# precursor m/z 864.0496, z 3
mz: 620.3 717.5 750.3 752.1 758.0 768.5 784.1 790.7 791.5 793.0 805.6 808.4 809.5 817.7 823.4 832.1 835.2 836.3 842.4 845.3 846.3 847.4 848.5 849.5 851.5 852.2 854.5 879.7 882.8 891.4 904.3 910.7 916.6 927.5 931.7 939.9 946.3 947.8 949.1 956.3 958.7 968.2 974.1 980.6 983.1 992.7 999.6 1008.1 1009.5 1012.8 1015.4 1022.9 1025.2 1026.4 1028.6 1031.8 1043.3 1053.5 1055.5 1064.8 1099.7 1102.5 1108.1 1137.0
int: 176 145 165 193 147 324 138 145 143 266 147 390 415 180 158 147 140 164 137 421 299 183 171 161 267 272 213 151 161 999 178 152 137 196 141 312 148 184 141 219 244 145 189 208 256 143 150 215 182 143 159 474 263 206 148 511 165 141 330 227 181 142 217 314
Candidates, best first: unassigned
Observed mass: 2589.127 Da

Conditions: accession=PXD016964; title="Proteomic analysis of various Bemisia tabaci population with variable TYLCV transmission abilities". In terms of species, the sample is from Bemisia tabaci. Experimental condition: material: whole adult insects; medium: cotton seedlings. Protease: trypsin. The experiment used LTQ Orbitrap Velos as its mass spectrometer. The fragment scans are low resolution (about ±0.5 m/z).